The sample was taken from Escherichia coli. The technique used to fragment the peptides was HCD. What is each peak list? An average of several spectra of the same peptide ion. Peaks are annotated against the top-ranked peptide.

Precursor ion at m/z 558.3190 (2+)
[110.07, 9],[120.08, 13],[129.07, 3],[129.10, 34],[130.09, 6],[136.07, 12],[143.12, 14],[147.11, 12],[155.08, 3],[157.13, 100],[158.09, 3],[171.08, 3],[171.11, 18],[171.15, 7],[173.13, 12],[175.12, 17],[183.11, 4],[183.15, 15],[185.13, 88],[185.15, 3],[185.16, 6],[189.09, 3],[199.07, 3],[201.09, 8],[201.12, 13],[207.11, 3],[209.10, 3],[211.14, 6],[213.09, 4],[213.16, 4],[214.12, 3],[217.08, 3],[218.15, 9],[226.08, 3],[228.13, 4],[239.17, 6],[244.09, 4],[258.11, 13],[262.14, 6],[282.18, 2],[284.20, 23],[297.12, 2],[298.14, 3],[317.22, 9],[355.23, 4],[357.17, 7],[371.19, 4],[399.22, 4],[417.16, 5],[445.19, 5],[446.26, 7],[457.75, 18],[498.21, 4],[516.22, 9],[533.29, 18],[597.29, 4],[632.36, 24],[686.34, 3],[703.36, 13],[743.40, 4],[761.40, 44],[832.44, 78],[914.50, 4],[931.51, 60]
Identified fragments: y1 (147.11); y2 (218.15); y3 (317.22); y4 (446.26); y5 (533.29); y6 (632.36); y7 (761.40); y8 (832.44); y9 (931.51); b2 (185.13); b3 (284.20); b4 (355.23); y1-H2O (129.10); y1-NH3 (130.09); y2-NH3 (201.12); y7-H2O (743.40); a2 (157.13); internal VA-CO (143.12); internal VA (171.11); internal IV-CO (185.16); internal SE-CO (189.09); internal SE-H2O (199.07); internal AE (201.09); internal IV (213.16); internal SE (217.08); internal VAEV (399.22); internal EVSE (445.19)
Best candidate: AIVAEVSEVAK [very high, 99%]
Mods: none
Formula: C49H86N12O17
Matched intensity: 72%
Backbone bonds with an ion: 9 of 10
Protein's organism: Escherichia coli